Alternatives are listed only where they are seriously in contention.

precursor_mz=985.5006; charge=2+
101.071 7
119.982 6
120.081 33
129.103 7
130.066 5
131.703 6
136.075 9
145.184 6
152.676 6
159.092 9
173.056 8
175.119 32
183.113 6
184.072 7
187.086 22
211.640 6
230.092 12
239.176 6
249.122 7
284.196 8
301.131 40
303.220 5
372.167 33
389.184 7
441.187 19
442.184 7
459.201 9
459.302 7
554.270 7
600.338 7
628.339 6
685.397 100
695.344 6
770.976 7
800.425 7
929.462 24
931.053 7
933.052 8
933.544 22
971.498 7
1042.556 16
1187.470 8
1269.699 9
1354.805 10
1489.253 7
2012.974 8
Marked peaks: [(175.119, "y1 +R"), (303.220, "y2 +K"), (459.302, "y4 +GV"), (685.397, "y6 +PE"), (800.425, "y7 +D"), (929.462, "y8 +E"), (1042.556, "y9 +L"), (1269.699, "y11 +NL"), (230.092, "b1 +(carb)-W"), (301.131, "b2 +A"), (372.167, "b3 +A"), (459.201, "b4 +S"), (441.187, "b4-H2O"), (554.270, "b5-H2O"), (159.092, "Imm-W")]
Best hit: (carb)-WAASLENLLEDPEGVKR
Conf.: 0.90
Next best: n/a
Modified residues: carbamylation on the N-terminus
Chemical formula: C86H136N24O29
Error: -2.0 ppm
Explained intensity: 55%
Taxon: Homo sapiens
Neutral mass: 1968.987 Da
Order not shown by the fragments: L5-E6, N7-L8, P12-E13, G14-V15

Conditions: In terms of species, the sample is from Homo sapiens. Sample conditions: material: brain tumor tissue; clinical group: meningioma. The protease used was trypsin. Data were collected with HCD fragmentation on Q Exactive.